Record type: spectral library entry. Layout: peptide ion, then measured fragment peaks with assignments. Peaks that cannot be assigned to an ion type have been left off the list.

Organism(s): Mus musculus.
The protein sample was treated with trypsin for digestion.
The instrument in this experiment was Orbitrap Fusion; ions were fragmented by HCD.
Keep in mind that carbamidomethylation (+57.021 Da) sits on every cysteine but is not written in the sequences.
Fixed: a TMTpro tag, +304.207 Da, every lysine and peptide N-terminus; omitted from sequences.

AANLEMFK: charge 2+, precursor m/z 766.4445
```text
120.081(222) = imm F
305.217(522) = whole tag
348.258(191) = a1
376.255(601) = b1
447.290(162) = b2
451.323(1000) = y1
561.335(351) = b3
598.393(261) = y2
674.418(214) = b4
729.431(200) = y3
803.466(291) = b5
934.506(172) = b6
1085.604(142) = y6
```
Confidence in the match: very high